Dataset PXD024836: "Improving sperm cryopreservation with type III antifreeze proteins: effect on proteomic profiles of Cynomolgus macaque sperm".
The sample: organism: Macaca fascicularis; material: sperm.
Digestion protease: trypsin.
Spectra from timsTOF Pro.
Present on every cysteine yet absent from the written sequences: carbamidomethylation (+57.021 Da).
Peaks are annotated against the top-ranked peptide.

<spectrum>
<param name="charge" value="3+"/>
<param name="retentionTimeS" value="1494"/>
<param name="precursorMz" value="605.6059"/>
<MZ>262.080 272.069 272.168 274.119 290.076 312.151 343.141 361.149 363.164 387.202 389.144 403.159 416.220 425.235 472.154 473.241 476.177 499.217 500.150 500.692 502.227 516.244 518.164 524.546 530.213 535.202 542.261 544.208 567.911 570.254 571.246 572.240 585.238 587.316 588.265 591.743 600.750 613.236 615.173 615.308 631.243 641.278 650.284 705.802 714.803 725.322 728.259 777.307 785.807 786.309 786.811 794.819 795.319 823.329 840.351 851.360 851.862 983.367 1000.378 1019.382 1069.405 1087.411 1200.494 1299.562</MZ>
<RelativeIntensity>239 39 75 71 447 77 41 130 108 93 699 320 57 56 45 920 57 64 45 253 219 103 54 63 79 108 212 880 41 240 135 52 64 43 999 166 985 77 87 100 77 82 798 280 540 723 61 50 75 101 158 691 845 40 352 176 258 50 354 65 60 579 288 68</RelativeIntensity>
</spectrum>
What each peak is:
272.168  y2
416.220  y4
473.241  y5
588.265  y6
725.322  y7
363.164  y7^2
840.351  y8
1000.378  y9
500.692  y9^2
1087.411  y10
544.208  y10^2
1200.494  y11
600.750  y11^2
1299.562  y12
650.284  y12^2
714.803  y13^2
794.819  y14^2
530.213  y14^3
851.360  y15^2
567.911  y15^3
387.202  b3
516.244  b4
615.308  b5
570.254  y6-H2O
571.246  y6-NH3
823.329  y8-NH3
1069.405  y10-H2O
535.202  y10-H2O^2
591.743  y11-H2O^2
641.278  y12-H2O^2
705.802  y13-H2O^2
785.807  y14-H2O^2
786.309  y14-NH3^2
587.316  a5
262.080  int CE-CO
272.069  int CE-H2O
274.119  int LC
290.076  int CE
343.141  int LSC-H2O
361.149  int LSC
389.144  int CEV
403.159  int LCE
476.177  int LSCD
500.150  int SCDH
502.227  int LCEV
786.811  y14-NH3^2 isotope
795.319  y14^2 isotope
851.862  y15^2 isotope
Hits:
- ILCEVLSCDHN[+0.9840]GGSPR	high
Modifications: deamidation on N11
Elemental formula: C73H119N23O27S2
Calculated monoisotopic mass: 1813.8087 Da
Explained intensity: 92%
Backbone bonds with an ion: 13 of 15